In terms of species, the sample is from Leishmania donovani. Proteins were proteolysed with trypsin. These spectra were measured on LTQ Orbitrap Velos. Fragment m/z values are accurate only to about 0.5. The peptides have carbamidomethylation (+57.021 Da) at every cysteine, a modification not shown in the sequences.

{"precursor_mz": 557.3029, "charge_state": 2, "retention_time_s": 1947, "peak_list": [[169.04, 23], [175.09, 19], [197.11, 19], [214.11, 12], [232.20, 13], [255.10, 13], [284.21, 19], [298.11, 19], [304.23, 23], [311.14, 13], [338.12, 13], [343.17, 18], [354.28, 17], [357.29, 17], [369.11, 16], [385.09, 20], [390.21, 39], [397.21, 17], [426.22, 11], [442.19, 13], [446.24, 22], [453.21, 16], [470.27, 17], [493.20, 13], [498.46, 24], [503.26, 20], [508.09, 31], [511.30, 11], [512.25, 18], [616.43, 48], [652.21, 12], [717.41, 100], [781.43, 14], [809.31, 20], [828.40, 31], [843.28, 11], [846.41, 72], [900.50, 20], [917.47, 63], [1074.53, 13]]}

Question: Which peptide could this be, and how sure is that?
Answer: VPAETAVNNAK - secure

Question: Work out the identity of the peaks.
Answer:
y4+	446.24
y6+	616.43
y7+	717.41
y8+	846.41
y9+	917.47
y10++	508.09
b2+	197.11
b4+	397.21
a2+	169.04
a5+	470.27

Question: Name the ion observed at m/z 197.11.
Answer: m/z 197.11 is labelled b2+, which refers to the first 2 residues (VP), charge 1+.

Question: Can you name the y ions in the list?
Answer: y4, y6, y7, y8, y9 and y10.